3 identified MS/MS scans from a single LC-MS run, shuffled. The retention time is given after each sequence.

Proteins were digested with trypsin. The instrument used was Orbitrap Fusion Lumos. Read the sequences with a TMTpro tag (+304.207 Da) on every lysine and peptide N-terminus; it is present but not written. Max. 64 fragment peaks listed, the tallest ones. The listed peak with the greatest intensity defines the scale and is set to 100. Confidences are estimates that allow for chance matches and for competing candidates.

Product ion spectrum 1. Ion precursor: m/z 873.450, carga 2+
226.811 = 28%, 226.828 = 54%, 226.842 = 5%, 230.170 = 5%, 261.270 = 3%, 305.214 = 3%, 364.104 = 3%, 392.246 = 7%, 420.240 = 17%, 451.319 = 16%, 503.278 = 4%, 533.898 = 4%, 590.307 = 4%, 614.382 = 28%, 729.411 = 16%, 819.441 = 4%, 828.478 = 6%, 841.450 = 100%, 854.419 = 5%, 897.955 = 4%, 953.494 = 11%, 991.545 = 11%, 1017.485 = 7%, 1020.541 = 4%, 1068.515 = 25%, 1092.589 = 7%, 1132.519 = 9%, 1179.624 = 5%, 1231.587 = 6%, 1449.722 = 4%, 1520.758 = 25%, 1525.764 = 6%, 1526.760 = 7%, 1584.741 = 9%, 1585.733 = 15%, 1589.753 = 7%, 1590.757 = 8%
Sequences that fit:
* N(+0.98)M(+15.99)STYVDYK (99%)
Ion assignments:
tag ion: 305.214
a1: 392.246
b1: 420.240
y1: 451.319
b2-CH4SO: 503.278
y7(2+): 590.307
y2: 614.382
y3: 729.411
y4: 828.478
prec-CH4SO(2+): 841.450
b5-CH4SO: 854.419
b6-CH4SO: 953.494
y5: 991.545
b6: 1017.485
b7-CH4SO: 1068.515
y6: 1092.589
b7: 1132.519
y7: 1179.624
b8-CH4SO: 1231.587
RT: 51.8 min

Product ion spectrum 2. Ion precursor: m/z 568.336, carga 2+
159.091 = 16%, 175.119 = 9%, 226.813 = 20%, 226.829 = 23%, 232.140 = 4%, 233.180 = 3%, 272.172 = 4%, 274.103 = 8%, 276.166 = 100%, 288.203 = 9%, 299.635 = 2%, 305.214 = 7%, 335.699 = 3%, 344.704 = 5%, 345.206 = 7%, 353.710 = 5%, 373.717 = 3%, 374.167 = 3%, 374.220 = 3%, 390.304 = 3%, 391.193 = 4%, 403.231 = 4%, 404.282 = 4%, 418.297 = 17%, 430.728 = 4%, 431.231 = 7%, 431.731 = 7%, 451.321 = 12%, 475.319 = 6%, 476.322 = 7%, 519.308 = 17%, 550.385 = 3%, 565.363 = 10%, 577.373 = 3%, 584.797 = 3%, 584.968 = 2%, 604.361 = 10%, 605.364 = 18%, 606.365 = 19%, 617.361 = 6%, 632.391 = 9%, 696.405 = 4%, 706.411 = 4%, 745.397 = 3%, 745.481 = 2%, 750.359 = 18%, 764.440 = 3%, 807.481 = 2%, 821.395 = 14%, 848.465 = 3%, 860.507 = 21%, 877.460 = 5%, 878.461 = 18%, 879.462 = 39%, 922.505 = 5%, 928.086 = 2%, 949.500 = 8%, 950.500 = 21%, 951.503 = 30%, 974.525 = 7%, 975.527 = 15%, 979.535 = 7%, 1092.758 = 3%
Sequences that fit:
* VDLIN(+0.98)TR (99%)
Ion assignments:
y1: 175.119
y2: 276.166
tag ion: 305.214
y3-NH3: 374.167
y3: 391.193
b1: 404.282
b2: 519.308
y5: 617.361
b3: 632.391
b4: 745.481
b5: 860.507
RT: 57.0 min

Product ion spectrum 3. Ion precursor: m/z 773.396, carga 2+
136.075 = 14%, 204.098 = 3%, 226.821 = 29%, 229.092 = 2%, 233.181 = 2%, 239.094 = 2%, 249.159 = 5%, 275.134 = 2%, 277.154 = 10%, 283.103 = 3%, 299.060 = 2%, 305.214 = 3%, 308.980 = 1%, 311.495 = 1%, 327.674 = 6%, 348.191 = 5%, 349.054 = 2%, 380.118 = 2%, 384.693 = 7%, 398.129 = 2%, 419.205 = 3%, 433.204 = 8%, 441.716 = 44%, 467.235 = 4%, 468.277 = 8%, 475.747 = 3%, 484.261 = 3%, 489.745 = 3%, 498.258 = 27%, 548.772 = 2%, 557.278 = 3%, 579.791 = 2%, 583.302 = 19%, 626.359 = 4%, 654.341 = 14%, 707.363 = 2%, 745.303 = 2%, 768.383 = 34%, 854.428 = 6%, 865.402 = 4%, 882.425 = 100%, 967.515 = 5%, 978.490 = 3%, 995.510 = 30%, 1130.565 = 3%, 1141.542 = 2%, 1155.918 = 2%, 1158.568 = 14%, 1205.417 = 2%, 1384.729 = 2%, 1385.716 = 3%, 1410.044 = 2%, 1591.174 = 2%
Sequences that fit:
* YDANNIYLAAN (99%)
Ion assignments:
Y immonium: 136.075
y2: 204.098
int. NN: 229.092
int. IY-CO: 249.159
y3: 275.134
int. IY: 277.154
tag ion: 305.214
int. YLA: 348.191
b1: 468.277
b2: 583.302
b3: 654.341
b4: 768.383
a5: 854.428
b5-NH3: 865.402
b5: 882.425
a6: 967.515
b6-NH3: 978.490
b6: 995.510
b7-NH3: 1141.542
b7: 1158.568
RT: 64.7 min